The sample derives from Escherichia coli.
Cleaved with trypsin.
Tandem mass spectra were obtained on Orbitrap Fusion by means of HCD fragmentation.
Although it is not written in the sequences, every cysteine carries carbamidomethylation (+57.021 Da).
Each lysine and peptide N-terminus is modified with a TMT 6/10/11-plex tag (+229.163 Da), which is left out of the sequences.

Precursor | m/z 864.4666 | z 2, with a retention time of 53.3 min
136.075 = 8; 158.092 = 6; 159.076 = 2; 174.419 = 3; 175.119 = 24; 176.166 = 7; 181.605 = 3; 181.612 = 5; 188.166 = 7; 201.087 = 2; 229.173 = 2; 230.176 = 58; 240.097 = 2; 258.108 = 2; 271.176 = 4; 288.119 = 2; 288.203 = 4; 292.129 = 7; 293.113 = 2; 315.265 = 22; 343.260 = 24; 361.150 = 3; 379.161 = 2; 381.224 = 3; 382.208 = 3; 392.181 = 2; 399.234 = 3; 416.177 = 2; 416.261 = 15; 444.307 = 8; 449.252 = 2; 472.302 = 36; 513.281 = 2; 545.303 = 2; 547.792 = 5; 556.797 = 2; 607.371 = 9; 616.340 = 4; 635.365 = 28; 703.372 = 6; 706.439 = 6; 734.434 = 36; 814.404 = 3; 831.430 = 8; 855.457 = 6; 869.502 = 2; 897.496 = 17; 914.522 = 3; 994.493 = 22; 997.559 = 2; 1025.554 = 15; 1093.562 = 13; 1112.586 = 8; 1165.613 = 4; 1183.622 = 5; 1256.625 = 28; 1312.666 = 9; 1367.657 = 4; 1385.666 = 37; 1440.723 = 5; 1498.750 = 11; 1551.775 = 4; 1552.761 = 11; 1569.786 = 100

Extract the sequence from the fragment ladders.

From precursor m/z 864.4666 and charge 2+, the neutral mass comes to 1726.919 Da.

From a start of water plus a proton (19.018), the y ions read from the C-terminal end:
y1 175.119: +156.101 = R
y2 288.203: +113.084 = L/I
y3 416.261: +128.058 = Q
y4 545.303: +129.042 = E
y5 616.340: +71.037 = A
y6 703.372: +87.032 = S
y7 831.430: +128.058 = Q
y8 994.493: +163.063 = Y
y9 1093.562: +99.069 = V
y10 1256.625: +163.063 = Y
y11 1385.666: +129.041 = E
Difference between MH+ and the last y ion: 342.26 = L/I with the terminal +229.16

We read the b series from the N-terminus, starting from a proton (1.007):
b ion 635.365: +634.358 = a gap of unknown composition
b ion 734.434: +99.069 = V
b ion 897.496: +163.062 = Y
b ion 1025.554: +128.058 = Q
b ion 1112.586: +87.032 = S
b ion 1183.622: +71.036 = A
b ion 1312.666: +129.044 = E
b ion 1440.723: +128.057 = Q
Remainder from the last b ion to MH+ minus water: 269.19 = a gap that fits L/I + R (order open)

The matched peptide is IEYVYQSAEQLR, calculated mass 1726.909 Da. Telling L from I takes more than these masses.

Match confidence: very high
Interpreted peaks:
ion	m/z
imm Y	136.075
y1-NH3	158.092
internal SA	159.076
y1	175.119
internal AE	201.087
internal EQ-H2O	240.097
internal EQ	258.108
y2-NH3	271.176
internal SAE	288.119
y2	288.203
internal YQ	292.129
internal EY	293.113
internal YQS-H2O	361.150
internal YQS	379.161
internal EYV	392.181
y3-NH3	399.234
internal QSAE	416.177
y3	416.261
y4	545.303
a3	607.371
y5	616.340
b3	635.365
y6	703.372
b4	734.434
y7-NH3	814.404
y7	831.430
parent-H2O++	855.457
a5	869.502
b5	897.496
y8	994.493
a6	997.559
b6	1025.554
y9	1093.562
b7	1112.586
b8-H2O	1165.613
b8	1183.622
y10	1256.625
b9	1312.666
y11-H2O	1367.657
y11	1385.666
b10	1440.723